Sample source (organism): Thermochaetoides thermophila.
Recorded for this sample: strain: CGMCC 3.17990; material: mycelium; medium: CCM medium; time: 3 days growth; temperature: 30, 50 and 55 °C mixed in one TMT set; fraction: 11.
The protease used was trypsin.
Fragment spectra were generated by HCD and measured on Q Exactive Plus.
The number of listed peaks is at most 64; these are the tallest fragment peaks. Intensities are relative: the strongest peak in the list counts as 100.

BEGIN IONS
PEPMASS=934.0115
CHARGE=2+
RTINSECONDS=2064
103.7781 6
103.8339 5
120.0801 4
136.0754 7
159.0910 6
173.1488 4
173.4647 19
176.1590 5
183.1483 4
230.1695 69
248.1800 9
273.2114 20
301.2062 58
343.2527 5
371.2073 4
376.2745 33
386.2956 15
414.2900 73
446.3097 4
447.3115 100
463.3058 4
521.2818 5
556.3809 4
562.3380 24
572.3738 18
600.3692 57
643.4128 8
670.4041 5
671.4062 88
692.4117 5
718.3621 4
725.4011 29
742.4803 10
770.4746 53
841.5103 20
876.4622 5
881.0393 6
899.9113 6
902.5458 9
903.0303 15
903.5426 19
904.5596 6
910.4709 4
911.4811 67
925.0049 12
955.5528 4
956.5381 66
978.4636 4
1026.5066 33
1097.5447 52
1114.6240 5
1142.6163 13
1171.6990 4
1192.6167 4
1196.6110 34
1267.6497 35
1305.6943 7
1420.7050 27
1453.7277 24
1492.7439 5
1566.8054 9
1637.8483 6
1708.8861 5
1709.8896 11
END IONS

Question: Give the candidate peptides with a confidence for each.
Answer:
  [+229.1629]-ALWAVADWYDAK[+229.1629]	very strong

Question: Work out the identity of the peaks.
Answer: 447.3115 = y(2) | 671.4062 = b(4) | 414.2900 = b(2) | 230.1695 = tag ion | 911.4811 = y(5) | 956.5381 = b(7) | 301.2062 = b(1) | 600.3692 = b(3) | 770.4746 = b(5) | 1097.5447 = y(7) | 1267.6497 = y(9) | 1196.6110 = y(8) | 376.2745 = y(1) | 1026.5066 = y(6) | 725.4011 = y(4) | 1420.7050 = b(10) | 1453.7277 = y(10) | 562.3380 = y(3) | 273.2114 = a(1) | 841.5103 = b(6) | 572.3738 = a(3) | 386.2956 = a(2) | 1142.6163 = b(8) | 925.0049 = precursor-H2O 2+ | 742.4803 = a(5) | 1566.8054 = y(11) | 643.4128 = a(4) | 136.0754 = immonium Y | 159.0910 = immonium W | 1114.6240 = a(8) | 371.2073 = internal LWA | 718.3621 = y(10)-H2O 2+

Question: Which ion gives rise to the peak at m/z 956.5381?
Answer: The ion b(7) accounts for m/z 956.5381: the first 7 residues (ALWAVAD), charge 1+.